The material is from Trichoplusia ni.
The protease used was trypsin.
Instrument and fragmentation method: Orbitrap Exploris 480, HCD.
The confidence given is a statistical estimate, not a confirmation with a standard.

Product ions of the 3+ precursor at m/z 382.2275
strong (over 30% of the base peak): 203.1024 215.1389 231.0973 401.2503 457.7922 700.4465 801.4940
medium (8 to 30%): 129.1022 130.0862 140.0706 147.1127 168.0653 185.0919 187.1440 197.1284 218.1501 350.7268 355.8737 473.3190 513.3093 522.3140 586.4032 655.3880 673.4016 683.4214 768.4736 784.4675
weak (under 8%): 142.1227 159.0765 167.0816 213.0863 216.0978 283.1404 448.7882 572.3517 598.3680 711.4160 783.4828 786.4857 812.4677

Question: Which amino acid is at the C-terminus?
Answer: Lysine, K.

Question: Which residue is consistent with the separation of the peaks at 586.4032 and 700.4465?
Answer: That is a gap of 114.0433, so it matches asparagine (N) (residue mass 114.0429).

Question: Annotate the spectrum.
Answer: 129.10: y1-H2O | 130.09: y1-NH3 | 147.11: y1 | 187.14: int. LT-CO | 197.13: int. LT-H2O | 203.10: a2 | 213.09: b2-H2O | 215.14: int. LT | 216.10: int. TN | 218.15: y2 | 231.10: b2 | 350.73: y6²⁺ | 401.25: y7²⁺ | 448.79: y8-H2O²⁺ | 457.79: y8²⁺ | 473.32: y4 | 513.31: y9-H2O²⁺ | 522.31: y9²⁺ | 586.40: y5 | 683.42: y6-NH3 | 700.45: y6 | 783.48: y7-H2O | 784.47: y7-NH3 | 801.49: y7

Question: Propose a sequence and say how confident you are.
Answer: TELTNLRVAK (confidence 99%)

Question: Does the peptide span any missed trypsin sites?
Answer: Cleavage was missed after R7, for a total of 1.

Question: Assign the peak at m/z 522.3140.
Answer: The peak at m/z 522.3140 comes from y9²⁺, that is, the last 9 residues (ELTNLRVAK), charge 2+.

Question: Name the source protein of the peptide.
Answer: Large ribosomal subunit protein uL29 (LOC113501556, A0A7E5WEG5), residues 26 to 35.

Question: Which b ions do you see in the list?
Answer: b2.